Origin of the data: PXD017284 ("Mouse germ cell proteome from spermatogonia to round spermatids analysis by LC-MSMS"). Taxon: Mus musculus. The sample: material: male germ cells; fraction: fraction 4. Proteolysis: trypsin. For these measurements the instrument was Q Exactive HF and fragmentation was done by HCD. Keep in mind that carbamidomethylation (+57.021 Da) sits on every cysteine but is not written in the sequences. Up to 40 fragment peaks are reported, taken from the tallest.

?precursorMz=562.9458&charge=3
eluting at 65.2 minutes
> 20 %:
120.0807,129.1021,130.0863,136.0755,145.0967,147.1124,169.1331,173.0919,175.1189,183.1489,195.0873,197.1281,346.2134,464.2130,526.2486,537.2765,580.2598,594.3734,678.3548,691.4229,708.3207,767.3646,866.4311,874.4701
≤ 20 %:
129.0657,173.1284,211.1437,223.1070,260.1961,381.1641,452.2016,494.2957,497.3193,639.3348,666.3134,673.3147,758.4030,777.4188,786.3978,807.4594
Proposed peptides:
1. GHWAQQLVTEFQSR [0.99]
Mods: none
Formula: C75H111N23O22
Backbone bonds with an ion: 10 of 13
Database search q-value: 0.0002
Organism: Mus musculus
Neutral mass: 1685.816 Da
Peak annotations:
- y1, 175.1189
- y4, 537.2765
- y5, 666.3134
- y6, 767.3646
- y7, 866.4311
- b2, 195.0873
- b3, 381.1641
- b4, 452.2016
- b5, 580.2598
- b6, 708.3207
- imm F, 120.0807